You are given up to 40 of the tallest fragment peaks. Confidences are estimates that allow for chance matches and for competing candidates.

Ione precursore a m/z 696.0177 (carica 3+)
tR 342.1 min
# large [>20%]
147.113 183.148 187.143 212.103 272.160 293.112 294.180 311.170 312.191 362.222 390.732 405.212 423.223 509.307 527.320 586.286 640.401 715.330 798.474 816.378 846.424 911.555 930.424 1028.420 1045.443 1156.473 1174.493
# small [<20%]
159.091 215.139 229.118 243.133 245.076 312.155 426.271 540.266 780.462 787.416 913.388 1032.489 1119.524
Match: KSPITITGLEDNTEYEFK isolated at M+1
Match probability: 90%
Runners-up: n/a
Chemical formula: C93H145N21O33
Intensity explained: 84%
Bonds covered: 13 of 17
Order not fixed by the main ion series: K1-I4, T7-G8
Assignments: y1 = 147.113 | y2 = 294.180 | y3 = 423.223 | y4 = 586.286 | y5 = 715.330 | y6 = 816.378 | y7 = 930.424 | y8 = 1045.443 | y9 = 1174.493 | b4 = 426.271 | b5 = 527.320 | b6 = 640.401 | b8 = 798.474 | b9 = 911.555 | y3-H2O = 405.212 | y7-NH3 = 913.388 | y8-NH3 = 1028.420 | y9-H2O = 1156.473 | b5-H2O = 509.307 | b6-NH3(2+) = 312.191 | b7-H2O(2+) = 362.222 | b8-H2O = 780.462 | b8-H2O(2+) = 390.732 | IT-CO internal = 187.143 | IT internal = 215.139 | LE internal = 243.133 | ED internal = 245.076 | ITG internal = 272.160 | EY internal = 293.112

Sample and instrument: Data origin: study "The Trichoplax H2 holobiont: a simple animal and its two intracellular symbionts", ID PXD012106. Origin (species): Trichoplax sp. H2. Recorded for this sample: material: whole animals. The digest was prepared with trypsin. Recorded with HCD fragmentation (instrument: Q Exactive).